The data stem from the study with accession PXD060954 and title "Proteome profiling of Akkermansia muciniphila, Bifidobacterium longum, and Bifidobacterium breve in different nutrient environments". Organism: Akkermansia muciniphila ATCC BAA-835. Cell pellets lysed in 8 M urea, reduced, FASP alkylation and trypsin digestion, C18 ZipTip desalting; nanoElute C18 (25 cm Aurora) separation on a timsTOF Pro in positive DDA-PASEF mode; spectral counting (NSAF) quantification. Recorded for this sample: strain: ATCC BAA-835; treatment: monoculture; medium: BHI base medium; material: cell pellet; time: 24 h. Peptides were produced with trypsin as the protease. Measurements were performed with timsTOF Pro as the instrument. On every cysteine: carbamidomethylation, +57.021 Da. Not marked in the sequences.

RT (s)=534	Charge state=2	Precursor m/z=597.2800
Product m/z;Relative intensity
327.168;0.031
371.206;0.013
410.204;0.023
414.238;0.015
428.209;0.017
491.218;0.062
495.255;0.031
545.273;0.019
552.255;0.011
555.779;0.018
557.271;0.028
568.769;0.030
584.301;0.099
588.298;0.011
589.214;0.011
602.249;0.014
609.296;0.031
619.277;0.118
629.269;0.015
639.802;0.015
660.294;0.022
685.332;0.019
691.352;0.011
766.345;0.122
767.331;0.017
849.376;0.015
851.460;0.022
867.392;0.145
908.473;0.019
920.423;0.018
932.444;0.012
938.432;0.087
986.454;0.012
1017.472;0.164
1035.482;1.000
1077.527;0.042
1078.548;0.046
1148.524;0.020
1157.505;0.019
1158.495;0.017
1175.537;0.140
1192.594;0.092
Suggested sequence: GTPATFQDNSR
Confidence in the match: 99%
Runners-up: none found
Formula: C49H76N16O19 | Mass error: -1.5 ppm | Intensity explained: 72% | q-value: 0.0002 | Taxon: Akkermansia muciniphila | Specificity: one end was not made by the enzyme | Order not fixed by the main ion series: D8-R11
Peak assignments: {"y4": 491.218, "y5": 619.277, "y6": 766.345, "y7": 867.392, "y8": 938.432, "y9": 1035.482, "y10++": 568.769, "b4": 327.168, "b5": 428.209, "y5-NH3": 602.249, "y7-H2O": 849.376, "y8-H2O": 920.423, "y9-H2O": 1017.472, "b5-H2O": 410.204, "b6-H2O": 557.271, "b7-H2O": 685.332, "internal-PATFQ": 545.273, "internal-PATFQD": 660.294}